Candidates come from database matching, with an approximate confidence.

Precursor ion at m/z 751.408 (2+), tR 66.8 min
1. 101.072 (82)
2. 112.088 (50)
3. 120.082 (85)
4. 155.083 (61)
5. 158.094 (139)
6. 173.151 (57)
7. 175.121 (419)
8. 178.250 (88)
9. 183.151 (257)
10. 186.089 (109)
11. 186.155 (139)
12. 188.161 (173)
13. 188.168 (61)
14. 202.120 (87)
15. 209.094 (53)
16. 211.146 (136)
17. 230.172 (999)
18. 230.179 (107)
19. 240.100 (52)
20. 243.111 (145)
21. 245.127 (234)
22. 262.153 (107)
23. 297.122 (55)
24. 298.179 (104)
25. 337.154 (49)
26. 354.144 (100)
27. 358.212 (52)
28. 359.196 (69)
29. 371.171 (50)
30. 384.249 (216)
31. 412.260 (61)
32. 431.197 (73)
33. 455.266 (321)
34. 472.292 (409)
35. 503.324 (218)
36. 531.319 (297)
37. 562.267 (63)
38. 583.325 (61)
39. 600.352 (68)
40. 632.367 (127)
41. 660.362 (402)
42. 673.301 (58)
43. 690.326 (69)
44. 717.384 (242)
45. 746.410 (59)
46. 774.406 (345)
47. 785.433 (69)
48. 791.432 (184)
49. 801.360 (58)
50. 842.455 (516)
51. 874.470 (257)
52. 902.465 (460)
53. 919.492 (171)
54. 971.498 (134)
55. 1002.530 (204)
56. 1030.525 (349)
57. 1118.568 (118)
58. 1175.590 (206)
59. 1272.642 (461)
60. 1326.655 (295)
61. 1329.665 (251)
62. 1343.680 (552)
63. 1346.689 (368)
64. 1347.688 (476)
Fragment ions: 230.172 whole tag; 842.455 y8; 902.465 b7; 175.121 y1; 472.292 y4; 660.362 b4; 1030.525 b8; 774.406 b6; 455.266 y4-17; 531.319 b3; 183.151 internal PL-28; 874.470 a7; 717.384 b5; 245.127 y2-17; 503.324 a3; 384.249 b2; 1175.590 y11; 1002.530 a8; 243.111 internal GGQ; 158.094 y1-17; 211.146 internal PL; 971.498 y9; 632.367 a4; 1118.568 y10; 186.089 internal GQ; 262.153 y2; 298.179 internal PLS; 120.082 Imm-F; 101.072 Imm-Q; 785.433 y7; 600.352 y5; 583.325 y5-17; 746.410 a6; 358.212 y3-17; 112.088 Imm-R-17; 371.171 internal GGQQ
Ranking:
1) (+229.16)-PGFEGGQQPLSR, very strong, 99%
Modified residues: a TMT 6/10/11-plex tag on the N-terminus | Chemical formula: C63[13C]4H105N18[15N]O20 | Monoisotopic mass: 1500.7888 Da | Explained intensity: 65% | Cleavages seen: 10 of 11 | From protein: Large ribosomal subunit protein uL15 (rplO, B8G1Y5) | Location: 48-59 | Order not shown by the fragments: P9-L10

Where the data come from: Source species: Desulfitobacterium hafniense DCB-2. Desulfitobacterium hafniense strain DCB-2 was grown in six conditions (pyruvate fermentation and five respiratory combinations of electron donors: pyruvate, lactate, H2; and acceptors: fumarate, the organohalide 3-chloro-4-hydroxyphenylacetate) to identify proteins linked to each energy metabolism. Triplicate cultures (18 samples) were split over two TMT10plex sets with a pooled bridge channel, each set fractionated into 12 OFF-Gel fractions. The digesting enzyme was trypsin. Spectra were acquired by HCD fragmentation; the instrument was Orbitrap Fusion Lumos.